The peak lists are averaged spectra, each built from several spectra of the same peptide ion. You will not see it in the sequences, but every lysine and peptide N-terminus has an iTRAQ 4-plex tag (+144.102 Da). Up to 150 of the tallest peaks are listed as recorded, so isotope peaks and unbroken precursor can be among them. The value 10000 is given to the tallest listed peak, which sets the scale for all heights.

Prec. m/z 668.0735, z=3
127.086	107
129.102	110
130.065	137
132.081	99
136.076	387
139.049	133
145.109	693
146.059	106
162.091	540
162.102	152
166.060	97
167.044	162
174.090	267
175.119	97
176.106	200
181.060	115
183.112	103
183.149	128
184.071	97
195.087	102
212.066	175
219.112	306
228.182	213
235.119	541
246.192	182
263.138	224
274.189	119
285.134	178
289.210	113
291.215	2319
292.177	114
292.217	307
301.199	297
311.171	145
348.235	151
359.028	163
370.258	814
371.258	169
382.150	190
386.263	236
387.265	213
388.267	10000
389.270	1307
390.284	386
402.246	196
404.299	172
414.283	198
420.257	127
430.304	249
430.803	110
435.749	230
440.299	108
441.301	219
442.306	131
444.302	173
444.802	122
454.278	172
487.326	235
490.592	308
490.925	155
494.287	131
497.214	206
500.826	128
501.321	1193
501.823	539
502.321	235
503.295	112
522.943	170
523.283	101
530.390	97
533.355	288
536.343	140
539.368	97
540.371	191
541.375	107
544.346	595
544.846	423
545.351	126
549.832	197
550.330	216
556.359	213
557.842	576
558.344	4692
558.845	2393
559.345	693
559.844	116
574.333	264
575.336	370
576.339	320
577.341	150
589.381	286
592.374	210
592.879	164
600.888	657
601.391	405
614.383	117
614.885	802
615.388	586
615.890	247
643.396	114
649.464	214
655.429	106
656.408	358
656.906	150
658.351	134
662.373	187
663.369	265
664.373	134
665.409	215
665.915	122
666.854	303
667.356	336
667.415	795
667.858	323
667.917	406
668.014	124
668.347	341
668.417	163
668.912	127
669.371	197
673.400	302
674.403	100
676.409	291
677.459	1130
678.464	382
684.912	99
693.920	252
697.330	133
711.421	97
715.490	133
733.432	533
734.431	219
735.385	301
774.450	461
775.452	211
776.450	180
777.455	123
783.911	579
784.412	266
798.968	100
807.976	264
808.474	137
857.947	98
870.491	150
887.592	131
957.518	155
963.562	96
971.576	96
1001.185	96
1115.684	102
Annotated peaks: 291.215: y1; 388.267: y2; 503.295: y3; 673.400: y5; 774.450: y6; 292.177: b1; 677.459: b3; 887.592: b5; 444.302: b5++; 501.321: b6++; 1115.684: b7; 558.344: b7++; 614.885: b8++; 665.409: b9++; 693.920: b10++; 807.976: b12++; 274.189: y1-NH3; 370.258: y2-H2O; 549.832: b7-NH3++; 656.408: b9-H2O++; 684.912: b10-H2O++; 798.968: b12-H2O++; 649.464: a3; 145.109: tag ion; 292.217: y1 M+1; 371.258: y2-H2O M+1; 389.270: y2 M+1; 444.802: b5++ M+1; 501.823: b6++ M+1; 502.321: b6++ M+2; 550.330: b7-NH3++ M+1; 558.845: b7++ M+1; 559.345: b7++ M+2; 559.844: b7++ M+3; 615.388: b8++ M+1; 615.890: b8++ M+2; 656.906: b9-H2O++ M+1; 665.915: b9++ M+1; 674.403: y5 M+1; 678.464: b3 M+1; 775.452: y6 M+1; 776.450: y6 M+2; 777.455: y6 M+3; 808.474: b12++ M+1
Peptide call: FIKPLNNITGIDPK
Confidence: 0.99
Mods: only the fixed ones | Cleavages seen: 11 of 13 | Protein match: Metacaspase-2 (MCA2, Q8IL84) | Residues the ladder does not order: I2-K3, P4-L5

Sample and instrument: The analysed material came from Plasmodium falciparum. Spectra were acquired by HCD fragmentation.